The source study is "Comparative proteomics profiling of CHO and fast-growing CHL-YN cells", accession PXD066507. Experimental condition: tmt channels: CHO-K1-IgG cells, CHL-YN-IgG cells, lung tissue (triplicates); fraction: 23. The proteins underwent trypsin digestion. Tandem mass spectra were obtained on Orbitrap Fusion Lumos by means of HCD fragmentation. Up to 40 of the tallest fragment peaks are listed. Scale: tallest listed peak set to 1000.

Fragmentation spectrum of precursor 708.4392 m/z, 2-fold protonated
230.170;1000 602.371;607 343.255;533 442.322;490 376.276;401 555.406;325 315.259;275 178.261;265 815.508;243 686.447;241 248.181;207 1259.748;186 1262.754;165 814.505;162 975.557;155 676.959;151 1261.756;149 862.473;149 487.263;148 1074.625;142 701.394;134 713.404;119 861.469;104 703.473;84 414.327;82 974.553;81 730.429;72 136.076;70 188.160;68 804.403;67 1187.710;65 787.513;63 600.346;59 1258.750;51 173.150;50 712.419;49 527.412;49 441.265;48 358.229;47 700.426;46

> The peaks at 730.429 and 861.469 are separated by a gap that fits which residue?
For a gap of 131.040, the match is methionine (M), with residue mass 131.040.

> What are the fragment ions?
- 230.170: whole tag
- 315.259: a1
- 343.255: b1
- 376.276: y1
- 414.327: a2
- 442.322: b2
- 527.412: a3
- 555.406: b3
- 602.371: y3
- 686.447: b4
- 712.419: y4-H2O
- 713.404: y4-NH3
- 730.429: y4
- 814.505: b5
- 861.469: y5
- 974.553: y6

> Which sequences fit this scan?
(tmt)-LVLMQPEK(tmt) 99%

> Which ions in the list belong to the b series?
b1, b2, b3, b4 and b5.